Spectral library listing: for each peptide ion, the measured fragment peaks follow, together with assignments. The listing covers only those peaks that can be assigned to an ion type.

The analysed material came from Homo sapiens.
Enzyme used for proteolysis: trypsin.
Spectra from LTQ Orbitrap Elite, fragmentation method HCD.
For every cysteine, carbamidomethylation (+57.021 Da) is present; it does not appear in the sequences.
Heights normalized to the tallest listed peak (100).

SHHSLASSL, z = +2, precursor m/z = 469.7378
110.071, 22% = Imm-H
132.102, 88% = y1
147.076, 18% = internal-SS-CO
157.061, 12% = internal-SS-H2O
159.077, 4% = internal-AS
175.071, 30% = internal-SS
197.103, 7% = a2
201.123, 25% = y2-H2O
207.088, 4% = b2-H2O
219.134, 100% = y2
225.098, 58% = b2
272.635, 3% = b5-H2O++
275.125, 3% = internal-HH
281.640, 16% = b5++
288.155, 5% = y3-H2O
306.166, 10% = y3
308.152, 4% = b6-H2O++
317.158, 26% = b6++
320.172, 4% = internal-HSL-H2O
338.184, 11% = internal-HSL
344.146, 20% = b3-H2O
351.669, 27% = b7-H2O++
360.675, 16% = b7++
362.157, 45% = b3
395.186, 9% = b8-H2O++
409.220, 18% = internal-HSLA
421.192, 4% = a4
431.178, 11% = b4-H2O
449.188, 48% = b4
534.277, 16% = a5
544.262, 30% = b5-H2O
562.272, 36% = b5
605.315, 7% = a6
615.297, 13% = b6-H2O
633.310, 52% = b6
692.343, 5% = a7
702.330, 38% = b7-H2O
720.343, 18% = b7
779.376, 3% = a8
789.363, 15% = b8-H2O
807.370, 7% = b8
Confidence: 0.99

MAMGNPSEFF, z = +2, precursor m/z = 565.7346
102.055, 4% = Imm-E
104.053, 10% = Imm-M
120.081, 100% = Imm-F
157.097, 2% = internal-PS-CO
166.086, 33% = y1
167.081, 7% = internal-PS-H2O
175.090, 7% = a2
185.092, 6% = internal-PS
203.085, 10% = b2
212.104, 1% = internal-NP
217.082, 2% = internal-SE
296.124, 9% = internal-PSE-H2O
303.113, 7% = internal-MGN
313.155, 15% = y2
314.135, 8% = internal-PSE
334.125, 1% = b3
374.149, 4% = internal-AMGN
391.147, 2% = b4
461.203, 4% = internal-PSEF
488.161, 4% = b5-NH3
505.190, 9% = b5
602.239, 1% = b6
626.286, 3% = y5
671.266, 2% = b7-H2O
800.307, 2% = b8-H2O
818.310, 6% = b8
948.356, 1% = b9-NH3
965.386, 8% = b9
Confidence: 0.99